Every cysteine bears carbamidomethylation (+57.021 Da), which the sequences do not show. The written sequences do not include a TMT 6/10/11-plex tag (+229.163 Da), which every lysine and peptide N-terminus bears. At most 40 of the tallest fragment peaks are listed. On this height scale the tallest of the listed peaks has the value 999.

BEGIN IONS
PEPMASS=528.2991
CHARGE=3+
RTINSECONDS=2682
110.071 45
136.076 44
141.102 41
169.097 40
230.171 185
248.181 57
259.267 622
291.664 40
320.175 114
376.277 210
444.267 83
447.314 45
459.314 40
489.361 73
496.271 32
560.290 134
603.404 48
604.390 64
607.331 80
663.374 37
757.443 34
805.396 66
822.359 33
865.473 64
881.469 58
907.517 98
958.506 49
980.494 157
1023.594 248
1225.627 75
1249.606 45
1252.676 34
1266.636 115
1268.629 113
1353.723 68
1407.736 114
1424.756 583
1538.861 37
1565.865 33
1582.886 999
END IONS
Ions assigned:
| m/z | ion |
|---|---|
| 230.171 | tag ion |
| 376.277 | y1 |
| 560.290 | b3 |
| 603.404 | y3 |
| 980.494 | b7 |
| 1252.676 | y9 |
| 1582.886 | precursor |
Best match: TNDLVADQVK, carrying a sodium ion in place of a proton (+21.982 Da) at an undetermined site
Probability: 0.40
Alternative assignments: anything else (prob. 0.60)
Neutral mass: 1581.875 Da

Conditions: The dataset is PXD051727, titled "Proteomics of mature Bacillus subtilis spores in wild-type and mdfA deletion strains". organism=Bacillus subtilis PY79. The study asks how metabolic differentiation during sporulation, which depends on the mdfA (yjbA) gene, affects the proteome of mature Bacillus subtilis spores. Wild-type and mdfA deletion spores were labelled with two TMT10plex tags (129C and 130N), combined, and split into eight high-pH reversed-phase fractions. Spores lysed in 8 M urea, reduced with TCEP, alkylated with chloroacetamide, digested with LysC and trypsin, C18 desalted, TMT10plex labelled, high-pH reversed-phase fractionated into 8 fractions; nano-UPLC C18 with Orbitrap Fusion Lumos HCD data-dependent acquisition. Sample details: strain: PY79; material: mature spores; extract: high pH reversed-phase peptide fraction; fraction: 3. Protease for the digest: trypsin.